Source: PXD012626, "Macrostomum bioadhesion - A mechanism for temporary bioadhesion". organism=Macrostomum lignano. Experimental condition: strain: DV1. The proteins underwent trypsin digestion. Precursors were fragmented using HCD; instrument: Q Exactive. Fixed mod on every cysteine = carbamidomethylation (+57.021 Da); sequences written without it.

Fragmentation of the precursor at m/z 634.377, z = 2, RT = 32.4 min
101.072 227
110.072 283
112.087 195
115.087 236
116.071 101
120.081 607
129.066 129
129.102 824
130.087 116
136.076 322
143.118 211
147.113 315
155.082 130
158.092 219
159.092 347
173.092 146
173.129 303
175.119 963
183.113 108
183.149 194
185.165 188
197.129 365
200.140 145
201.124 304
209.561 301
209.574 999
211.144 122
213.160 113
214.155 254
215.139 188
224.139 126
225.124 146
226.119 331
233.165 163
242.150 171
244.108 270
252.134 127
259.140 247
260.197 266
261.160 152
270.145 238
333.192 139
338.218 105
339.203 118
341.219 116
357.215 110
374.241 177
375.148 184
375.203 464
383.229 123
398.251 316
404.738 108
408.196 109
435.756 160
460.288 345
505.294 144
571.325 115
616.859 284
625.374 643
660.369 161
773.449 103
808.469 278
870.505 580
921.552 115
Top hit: QLRPLAELATR
Est. probability: 0.99
Mods: none
Calculated monoisotopic mass: 1266.7408 Da
Backbone bonds with an ion: 7 of 10
Precursor neutral mass: 1266.739 Da
Residues the ladder does not order: Q1-L2, A6-E7, A9-T10
Interpreted peaks:
101.072	a1
112.087	R-NH3 immonium
158.092	y1-NH3
175.119	y1
214.155	a2
224.139	b2-H2O
225.124	b2-NH3
242.150	b2
259.140	y2-NH3
398.251	b3
404.738	b7²⁺
435.756	y8²⁺
460.288	y4
505.294	y9-NH3²⁺
571.325	y5-H2O
625.374	precursor-H2O²⁺
660.369	y6
773.449	y7
808.469	b7
870.505	y8
921.552	b8